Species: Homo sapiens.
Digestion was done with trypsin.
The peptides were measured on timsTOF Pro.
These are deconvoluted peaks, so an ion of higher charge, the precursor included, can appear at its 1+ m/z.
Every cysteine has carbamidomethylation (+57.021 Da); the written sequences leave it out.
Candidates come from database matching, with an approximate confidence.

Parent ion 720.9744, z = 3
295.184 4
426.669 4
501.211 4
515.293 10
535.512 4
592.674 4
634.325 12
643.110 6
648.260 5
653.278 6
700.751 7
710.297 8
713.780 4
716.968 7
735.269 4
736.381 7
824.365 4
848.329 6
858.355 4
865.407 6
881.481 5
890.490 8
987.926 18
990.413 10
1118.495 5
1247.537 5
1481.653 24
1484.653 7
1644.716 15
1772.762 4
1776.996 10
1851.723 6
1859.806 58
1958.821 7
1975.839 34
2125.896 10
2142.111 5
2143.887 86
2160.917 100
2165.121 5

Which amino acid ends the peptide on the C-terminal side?
Lysine, i.e. K.

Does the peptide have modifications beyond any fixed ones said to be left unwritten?
No, none to report.

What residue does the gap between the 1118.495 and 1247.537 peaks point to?
gap=129.042; residue=glutamate (E); residue mass=129.043

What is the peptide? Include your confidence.
WDSQYPHEHDMTPENFK (confident, 99%)

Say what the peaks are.
634.325 y5; 648.260 b10 2+; 713.780 b11 2+; 987.926 y16 2+; 1118.495 y9; 1247.537 y10; 1481.653 y12; 1644.716 y13; 1772.762 y14; 1859.806 y15; 2160.917 prec

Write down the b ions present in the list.
b10 and b11.

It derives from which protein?
Hepatocyte growth factor (HGF, P14210), residues 329 to 345.